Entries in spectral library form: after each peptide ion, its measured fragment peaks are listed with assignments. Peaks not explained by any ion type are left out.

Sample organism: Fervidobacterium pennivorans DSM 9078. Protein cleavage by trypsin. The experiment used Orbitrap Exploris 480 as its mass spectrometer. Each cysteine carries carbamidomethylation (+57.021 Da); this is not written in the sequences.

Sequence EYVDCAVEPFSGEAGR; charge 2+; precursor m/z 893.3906
133.043 35 Imm-C(cam)
136.076 146 Imm-Y
171.113 33 internal-AV
175.119 81 y1
201.087 46 internal-EA
215.102 45 internal-VD
232.075 41 internal-CA
232.141 34 y2
265.118 279 a2
275.102 73 b2-H2O
276.066 46 internal-DC
293.113 240 b2
303.179 68 y3
331.143 40 internal-CAV
347.101 88 internal-DCA
374.167 68 b3-H2O
375.132 31 internal-VDC
392.182 29 b3
446.171 66 internal-VDCA
461.204 48 internal-EPFS
489.201 54 b4-H2O
507.209 31 b4
720.263 29 b6-H2O
723.344 32 y7
738.274 54 b6
803.370 45 y8-NH3
820.393 999 y8
931.424 85 y9-H2O
949.436 568 y9
1048.504 365 y10
1119.540 246 y11
1279.572 180 y12
1394.599 286 y13
1493.667 62 y14
Reliability: 0.99